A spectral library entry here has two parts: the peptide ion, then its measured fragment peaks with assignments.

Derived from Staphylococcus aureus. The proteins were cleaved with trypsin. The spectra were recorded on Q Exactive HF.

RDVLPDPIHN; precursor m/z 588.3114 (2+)
83.061 = 411
84.045 = 235
84.081 = 638
86.097 = 1550 "immonium L/I"
87.056 = 290 "immonium N"
93.045 = 403
110.072 = 9999 "immonium H"
113.071 = 233
120.081 = 204
129.103 = 879
130.087 = 576
131.082 = 322
136.076 = 943
138.066 = 574
143.118 = 3945
147.113 = 1171
156.077 = 1212
157.109 = 209
158.093 = 220
159.077 = 405
159.113 = 382
171.113 = 1145
175.119 = 498
183.149 = 339
187.071 = 265
213.087 = 528 "internal PD"
226.155 = 422
228.135 = 316
235.083 = 342
240.134 = 267
244.166 = 2136
246.182 = 617
251.150 = 270 "internal IH"
252.109 = 1103 "y2-H2O"
253.093 = 1105 "y2-NH3"
255.109 = 448 "b2-NH3"
256.093 = 499
270.120 = 4279 "y2"
272.136 = 531 "b2"
274.104 = 379
279.145 = 342
327.130 = 227
345.249 = 389
348.203 = 428 "internal PIH"
354.178 = 409 "b3-NH3"
360.199 = 212
371.204 = 267 "b3"
393.188 = 251
456.293 = 364 "a4"
467.261 = 296 "b4-NH3"
476.290 = 532
480.257 = 383 "y4"
484.288 = 970 "b4"
489.241 = 225
598.368 = 261
624.384 = 890
679.342 = 898 "b6-NH3"
696.368 = 7846 "b6"
709.326 = 457
733.429 = 342
793.420 = 487 "b7"
847.474 = 239
878.510 = 2182 "a8"
906.505 = 1293 "b8"
Confidence: very strong

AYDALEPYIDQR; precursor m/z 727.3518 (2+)
101.071 = 742 "immonium Q"
102.055 = 482 "immonium E"
104.053 = 453
110.072 = 3791
120.081 = 2190
129.102 = 2480
130.086 = 1211
136.076 = 8705 "immonium Y"
147.113 = 1474
156.077 = 464
157.134 = 833 "internal AL-CO"
159.077 = 521 "internal DA-CO"
159.113 = 804
169.133 = 777
171.077 = 1266
171.113 = 575
175.119 = 3618 "y1"
183.113 = 445
185.129 = 1039 "internal AL"
187.071 = 1224 "internal DA"
201.124 = 538 "internal ID-CO"
207.113 = 4919 "a2"
215.139 = 614 "internal LE-CO"
217.082 = 640
217.137 = 476
219.080 = 1471
229.118 = 827 "internal ID"
233.129 = 991 "internal PY-CO"
235.108 = 2746 "b2"
243.134 = 951 "internal LE"
244.093 = 673 "internal DQ"
245.077 = 516
247.075 = 779
249.160 = 912
253.093 = 685
258.109 = 446
260.197 = 486
261.123 = 1529 "internal PY"
275.176 = 566
279.098 = 1938 "internal YD"
286.152 = 1081 "y2-NH3"
300.155 = 1282 "internal DAL"
303.178 = 9999 "y2"
303.543 = 465
314.172 = 442 "internal ALE"
328.187 = 1127
350.135 = 6952 "b3"
371.193 = 560
418.200 = 932
421.172 = 1269 "b4"
441.272 = 572
489.233 = 705 "internal PYID"
518.214 = 653
598.331 = 476
613.440 = 1205
694.351 = 452 "y5"
774.379 = 442 "y6-NH3"
791.405 = 9315 "y6"
902.437 = 1074 "y7-H2O"
920.447 = 2541 "y7"
1033.534 = 1407 "y8"
1104.570 = 886 "y9"
1146.556 = 463
1219.597 = 977 "y10"
Confidence: very strong